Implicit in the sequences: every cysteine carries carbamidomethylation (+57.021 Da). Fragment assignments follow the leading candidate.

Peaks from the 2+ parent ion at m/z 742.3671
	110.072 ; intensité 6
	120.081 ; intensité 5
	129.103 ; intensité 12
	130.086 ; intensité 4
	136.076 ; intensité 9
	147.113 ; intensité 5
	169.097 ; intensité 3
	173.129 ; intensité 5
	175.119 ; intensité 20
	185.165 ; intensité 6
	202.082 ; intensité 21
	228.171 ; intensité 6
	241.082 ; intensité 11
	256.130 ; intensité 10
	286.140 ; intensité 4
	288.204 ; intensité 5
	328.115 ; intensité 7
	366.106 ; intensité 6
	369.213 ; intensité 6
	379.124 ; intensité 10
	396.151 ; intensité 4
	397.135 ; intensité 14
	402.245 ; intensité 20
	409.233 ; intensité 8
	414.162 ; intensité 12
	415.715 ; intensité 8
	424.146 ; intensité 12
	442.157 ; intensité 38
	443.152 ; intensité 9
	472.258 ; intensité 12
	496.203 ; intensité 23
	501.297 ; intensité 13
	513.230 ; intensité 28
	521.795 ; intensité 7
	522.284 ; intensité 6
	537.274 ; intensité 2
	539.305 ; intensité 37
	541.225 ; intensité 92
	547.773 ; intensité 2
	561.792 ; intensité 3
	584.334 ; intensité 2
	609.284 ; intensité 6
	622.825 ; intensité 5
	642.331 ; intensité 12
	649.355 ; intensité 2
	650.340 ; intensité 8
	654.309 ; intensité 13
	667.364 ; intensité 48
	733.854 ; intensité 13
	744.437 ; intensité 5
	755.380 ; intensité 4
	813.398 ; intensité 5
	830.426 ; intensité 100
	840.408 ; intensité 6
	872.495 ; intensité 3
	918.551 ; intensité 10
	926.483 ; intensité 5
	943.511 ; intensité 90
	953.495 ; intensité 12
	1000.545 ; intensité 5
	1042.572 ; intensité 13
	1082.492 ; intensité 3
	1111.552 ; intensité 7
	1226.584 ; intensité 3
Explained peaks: {"imm H": 110.072, "imm Y": 136.076, "y1": 175.119, "int(SN)": 202.082, "b2": 241.082, "y2": 288.204, "b3": 328.115, "y3": 402.245, "a4": 414.162, "y6++": 415.715, "b4-H2O": 424.146, "b4": 442.157, "y7++": 472.258, "a5": 513.230, "y8++": 521.795, "y4": 539.305, "b5": 541.225, "y5-NH3": 650.340, "b6": 654.309, "y5": 667.364, "p-NH3++": 733.854, "y6-NH3": 813.398, "y6": 830.426, "y7-NH3": 926.483, "y7": 943.511, "y8": 1042.572, "b9": 1082.492}
Sequence: [Gln->pyro-Glu]-QESNVLYQHNLR
Match confidence: secure
Other possibilities: n/a
Modified residues: cyclisation to pyroglutamate on the N-terminus
Molecular formula: C64H98N20O21
Calculated mass: 1482.7215 Da
Backbone bonds with an ion: 10 of 11
Organism: Homo sapiens
Precursor neutral mass: 1482.720 Da
Stretches of unproven order: Q1-E2

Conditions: The sample analysed here came from Homo sapiens. Experimental condition: run type: fraction series; strain: Hep3B; material: cells; health: hepatocellular carcinoma; method: Q Exactive, data-dependent LC-MS/MS; fraction: fraction 1. Tandem mass spectra were obtained by HCD.